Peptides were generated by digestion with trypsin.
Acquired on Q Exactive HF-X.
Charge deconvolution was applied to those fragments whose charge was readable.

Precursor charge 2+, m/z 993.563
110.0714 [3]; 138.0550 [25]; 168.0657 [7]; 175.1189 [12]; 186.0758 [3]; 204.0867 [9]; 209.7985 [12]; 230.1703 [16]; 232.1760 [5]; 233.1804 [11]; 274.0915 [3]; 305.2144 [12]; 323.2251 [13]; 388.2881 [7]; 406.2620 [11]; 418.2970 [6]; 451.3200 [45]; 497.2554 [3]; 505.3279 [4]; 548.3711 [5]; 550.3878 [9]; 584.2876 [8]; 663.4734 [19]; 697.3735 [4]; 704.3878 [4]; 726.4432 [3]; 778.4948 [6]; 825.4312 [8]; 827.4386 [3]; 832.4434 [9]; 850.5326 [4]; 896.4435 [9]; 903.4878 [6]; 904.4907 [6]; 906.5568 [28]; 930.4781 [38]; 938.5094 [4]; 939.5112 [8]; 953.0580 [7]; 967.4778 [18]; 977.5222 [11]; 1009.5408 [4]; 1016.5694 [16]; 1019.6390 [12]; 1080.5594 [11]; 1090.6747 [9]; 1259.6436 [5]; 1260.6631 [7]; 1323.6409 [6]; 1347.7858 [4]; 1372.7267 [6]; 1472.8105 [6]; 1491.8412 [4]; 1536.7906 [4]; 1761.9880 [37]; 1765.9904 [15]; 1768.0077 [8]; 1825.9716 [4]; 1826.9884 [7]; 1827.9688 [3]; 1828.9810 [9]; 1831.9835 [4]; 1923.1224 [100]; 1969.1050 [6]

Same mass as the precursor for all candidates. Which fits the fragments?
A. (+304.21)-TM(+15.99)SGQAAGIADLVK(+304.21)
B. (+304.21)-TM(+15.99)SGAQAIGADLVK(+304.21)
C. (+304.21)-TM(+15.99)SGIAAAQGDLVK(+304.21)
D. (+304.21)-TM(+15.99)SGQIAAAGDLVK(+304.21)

Option B, (+304.21)-TM(+15.99)SGAQAIGADLVK(+304.21). Matching b and y ions: 10 for A, 12 for B, 6 for C and 10 for D.

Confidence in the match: confident
Explained peaks: 305.2144 is intact tag; 406.2620 is b1; 451.3200 is y1; 550.3878 is y2; 663.4734 is y3; 704.3878 is b5-CH4SO; 778.4948 is y4; 832.4434 is b6-CH4SO; 896.4435 is b6; 903.4878 is b7-CH4SO; 904.4907 is b7-CH4SO+i; 906.5568 is y6; 967.4778 is b7; 1016.5694 is b8-CH4SO; 1019.6390 is y7; 1080.5594 is b8; 1090.6747 is y8; 1259.6436 is b11-CH4SO; 1323.6409 is b11; 1372.7267 is b12-CH4SO